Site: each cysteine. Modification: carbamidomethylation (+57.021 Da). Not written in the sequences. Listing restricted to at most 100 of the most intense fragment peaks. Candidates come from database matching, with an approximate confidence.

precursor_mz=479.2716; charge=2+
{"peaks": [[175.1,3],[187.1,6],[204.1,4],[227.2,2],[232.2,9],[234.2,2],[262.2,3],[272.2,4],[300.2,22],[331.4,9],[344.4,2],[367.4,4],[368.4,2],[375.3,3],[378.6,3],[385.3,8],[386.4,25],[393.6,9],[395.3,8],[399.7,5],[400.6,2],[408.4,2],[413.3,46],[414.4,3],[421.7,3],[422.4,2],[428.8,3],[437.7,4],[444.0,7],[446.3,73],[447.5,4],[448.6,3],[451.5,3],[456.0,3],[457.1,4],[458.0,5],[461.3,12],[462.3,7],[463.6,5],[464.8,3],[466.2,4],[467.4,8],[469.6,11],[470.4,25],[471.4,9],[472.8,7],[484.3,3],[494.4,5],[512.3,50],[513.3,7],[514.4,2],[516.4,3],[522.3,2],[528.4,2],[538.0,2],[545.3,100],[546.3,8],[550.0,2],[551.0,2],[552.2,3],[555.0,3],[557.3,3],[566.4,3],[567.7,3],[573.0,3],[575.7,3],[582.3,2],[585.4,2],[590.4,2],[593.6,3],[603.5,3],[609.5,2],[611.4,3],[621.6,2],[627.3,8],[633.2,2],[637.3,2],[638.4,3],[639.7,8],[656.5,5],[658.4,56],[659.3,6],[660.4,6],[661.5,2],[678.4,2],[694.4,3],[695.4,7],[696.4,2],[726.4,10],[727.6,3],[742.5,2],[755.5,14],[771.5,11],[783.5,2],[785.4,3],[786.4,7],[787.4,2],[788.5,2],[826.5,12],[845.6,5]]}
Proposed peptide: ADILVDVGR [firm]
Modifications: none
Precursor mass error: -0.5 ppm
Intensity explained: 64%
Cleavages seen: 7 of 8
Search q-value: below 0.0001
Measured neutral mass: 956.529 Da
Order not shown by the fragments: A1-D2
Fragment assignments:
| m/z | ion |
|---|---|
| 175.1 | y1+ |
| 187.1 | b2+ |
| 232.2 | y2+ |
| 272.2 | a3+ |
| 300.2 | b3+ |
| 331.4 | y3+ |
| 386.4 | y7++ |
| 395.3 | b4-H2O+ |
| 413.3 | b4+ |
| 414.4 | b4+ M+1 |
| 446.3 | y4+ |
| 447.5 | y4+ M+1 |
| 470.4 | precursor-H2O++ |
| 494.4 | b5-H2O+ |
| 512.3 | b5+ |
| 513.3 | b5+ M+1 |
| 545.3 | y5+ |
| 546.3 | y5+ M+1 |
| 627.3 | b6+ |
| 658.4 | y6+ |
| 659.3 | y6+ M+1 |
| 726.4 | b7+ |
| 727.6 | b7+ M+1 |
| 755.5 | a8+ |
| 771.5 | y7+ |
| 783.5 | b8+ |

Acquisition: Species sampled: Magallana gigas. Experimental condition: material: gill mitochondria; extract: phosphoprotein-enriched mitochondrial proteins. Proteins were subjected to digestion with trypsin. Low-resolution MS/MS; allow 0.5 m/z on fragment masses.